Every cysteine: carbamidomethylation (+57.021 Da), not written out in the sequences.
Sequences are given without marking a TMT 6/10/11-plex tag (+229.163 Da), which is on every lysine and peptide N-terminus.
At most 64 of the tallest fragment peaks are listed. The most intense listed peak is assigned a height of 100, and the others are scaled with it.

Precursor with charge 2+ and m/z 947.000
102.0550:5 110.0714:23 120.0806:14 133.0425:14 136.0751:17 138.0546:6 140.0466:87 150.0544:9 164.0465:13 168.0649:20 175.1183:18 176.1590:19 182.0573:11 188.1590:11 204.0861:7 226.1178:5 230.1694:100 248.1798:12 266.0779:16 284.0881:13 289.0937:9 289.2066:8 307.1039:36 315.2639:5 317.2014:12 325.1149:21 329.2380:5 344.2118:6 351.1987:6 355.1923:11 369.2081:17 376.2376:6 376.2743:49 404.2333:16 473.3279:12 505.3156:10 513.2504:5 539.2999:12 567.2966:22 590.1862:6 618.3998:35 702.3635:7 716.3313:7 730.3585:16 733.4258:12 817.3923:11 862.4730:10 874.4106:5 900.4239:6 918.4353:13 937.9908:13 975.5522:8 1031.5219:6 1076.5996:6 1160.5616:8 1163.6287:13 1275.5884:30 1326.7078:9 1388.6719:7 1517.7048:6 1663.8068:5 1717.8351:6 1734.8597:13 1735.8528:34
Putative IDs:
#1 SSYYSTIEDLEK (confidence 99%)
Calculated monoisotopic mass: 1891.9821 Da; Protein: Polybromo-1 (NEMVEDRAFT_v1g127783, A7SQM8); Protein positions: 200-211; Precursor neutral mass: 1891.985 Da
Assignments: E immonium at 102.0550 | Y immonium at 136.0751 | tag ion at 230.1694 | a1+ at 289.2066 | b1+ at 317.2014 | a2+ at 376.2376 | y1+ at 376.2743 | b2+ at 404.2333 | y2+ at 505.3156 | a3+ at 539.2999 | b3+ at 567.2966 | y3+ at 618.3998 | a4+ at 702.3635 | b4+ at 730.3585 | y4+ at 733.4258 | b5+ at 817.3923 | y5+ at 862.4730 | b6-H2O+ at 900.4239 | b6+ at 918.4353 | precursor-H2O++ at 937.9908 | y6+ at 975.5522 | b7+ at 1031.5219 | y7+ at 1076.5996 | b8+ at 1160.5616 | y8+ at 1163.6287 | b9+ at 1275.5884 | b10+ at 1388.6719 | b11+ at 1517.7048

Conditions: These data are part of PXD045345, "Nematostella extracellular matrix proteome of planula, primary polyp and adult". Sample: Nematostella vectensis. The sample: material: decellularized mesoglea (extracellular matrix). Protease: trypsin. Instrument | Q Exactive.